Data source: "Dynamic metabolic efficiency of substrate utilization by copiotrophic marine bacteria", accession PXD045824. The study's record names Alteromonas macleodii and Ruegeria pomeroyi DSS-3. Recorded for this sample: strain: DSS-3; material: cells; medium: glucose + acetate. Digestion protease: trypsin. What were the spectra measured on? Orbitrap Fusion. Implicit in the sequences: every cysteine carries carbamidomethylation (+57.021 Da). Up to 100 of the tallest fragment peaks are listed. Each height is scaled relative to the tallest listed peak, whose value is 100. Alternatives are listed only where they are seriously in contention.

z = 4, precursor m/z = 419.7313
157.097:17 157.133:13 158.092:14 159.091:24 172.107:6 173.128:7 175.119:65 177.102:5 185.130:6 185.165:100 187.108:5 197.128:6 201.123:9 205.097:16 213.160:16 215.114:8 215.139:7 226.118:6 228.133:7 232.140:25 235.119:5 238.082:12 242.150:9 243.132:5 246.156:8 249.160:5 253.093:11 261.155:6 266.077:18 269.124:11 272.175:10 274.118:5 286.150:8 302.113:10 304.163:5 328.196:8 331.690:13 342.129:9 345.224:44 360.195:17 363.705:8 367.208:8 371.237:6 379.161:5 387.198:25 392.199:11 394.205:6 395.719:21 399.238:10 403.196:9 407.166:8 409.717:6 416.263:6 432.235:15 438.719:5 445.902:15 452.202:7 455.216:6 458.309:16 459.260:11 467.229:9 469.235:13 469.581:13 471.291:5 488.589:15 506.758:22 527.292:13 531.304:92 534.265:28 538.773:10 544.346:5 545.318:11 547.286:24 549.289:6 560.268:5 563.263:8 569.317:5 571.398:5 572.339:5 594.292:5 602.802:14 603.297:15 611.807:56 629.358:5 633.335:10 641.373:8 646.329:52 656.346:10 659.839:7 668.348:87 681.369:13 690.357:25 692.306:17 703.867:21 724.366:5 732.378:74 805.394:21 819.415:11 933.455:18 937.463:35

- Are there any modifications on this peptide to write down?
  No.

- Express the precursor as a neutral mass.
  First m/z − 1.00728, then × 4: 1674.896 Da.

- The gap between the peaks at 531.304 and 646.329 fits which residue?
  It works out to 115.025, which fits aspartate (D) (residue mass 115.027).

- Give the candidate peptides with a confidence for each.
  LVGALERPGHDWIGR
P(correct): 99%
Other contenders: none found

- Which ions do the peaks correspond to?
  * 157.097 = int(VG)
* 157.133 = int(AL-CO)
* 158.092 = y1-NH3+
* 159.091 = imm. W
* 175.119 = y1+
* 185.130 = int(AL)
* 185.165 = a2+
* 213.160 = b2+
* 215.114 = y2-NH3+
* 215.139 = int(LE-CO)
* 228.133 = int(VGA)
* 232.140 = y2+
* 242.150 = int(GAL)
* 243.132 = int(LE)
* 253.093 = int(HD)
* 274.118 = int(DW-CO)
* 286.150 = int(ER)
* 302.113 = int(DW)
* 328.196 = y3-NH3+
* 345.224 = y3+
* 392.199 = y6++
* 399.238 = int(LER)
* 407.166 = int(PGHD)
* 445.902 = y11+++
* 469.235 = y8++
* 469.581 = y12+++
* 488.589 = y13+++
* 531.304 = y4+
* 538.773 = y9-NH3++
* 547.286 = y9++
* 602.802 = y10-H2O++
* 603.297 = y10-NH3++
* 611.807 = y10++
* 646.329 = y5+
* 659.839 = y11-NH3++
* 668.348 = y11++
* 703.867 = y12++
* 732.378 = y13++
* 937.463 = y8+

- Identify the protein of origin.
  4-hydroxy-tetrahydrodipicolinate reductase (dapB, Q5LLT7, Ruegeria pomeroyi), residues 32 to 46.